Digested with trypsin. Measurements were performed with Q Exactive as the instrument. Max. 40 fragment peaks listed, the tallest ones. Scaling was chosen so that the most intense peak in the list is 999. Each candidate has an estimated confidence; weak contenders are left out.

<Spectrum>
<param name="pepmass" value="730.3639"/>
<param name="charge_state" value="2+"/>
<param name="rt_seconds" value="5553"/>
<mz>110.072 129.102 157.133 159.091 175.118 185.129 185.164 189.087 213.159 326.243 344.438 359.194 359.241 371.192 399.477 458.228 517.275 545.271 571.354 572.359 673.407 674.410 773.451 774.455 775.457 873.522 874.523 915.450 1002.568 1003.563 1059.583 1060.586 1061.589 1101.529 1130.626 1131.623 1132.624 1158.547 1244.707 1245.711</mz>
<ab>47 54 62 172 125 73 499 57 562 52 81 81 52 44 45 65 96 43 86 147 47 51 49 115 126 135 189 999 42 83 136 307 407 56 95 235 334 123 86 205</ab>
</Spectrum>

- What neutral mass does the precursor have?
  From (m/z − 1.00728) × 2 we get 1458.713 Da.

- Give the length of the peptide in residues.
  Its length is 13 residues.

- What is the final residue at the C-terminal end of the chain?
  Arginine, i.e. R.

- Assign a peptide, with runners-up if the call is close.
  STLGWPENTDALR
Confidence in the match: 99%

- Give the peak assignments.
  * 159.091 = Imm-W
* 175.118 = y1
* 189.087 = b2
* 359.194 = b4
* 359.241 = y3
* 458.228 = y8++
* 517.275 = a5
* 545.271 = b5
* 915.450 = y8
* 1101.529 = y9
* 1158.547 = y10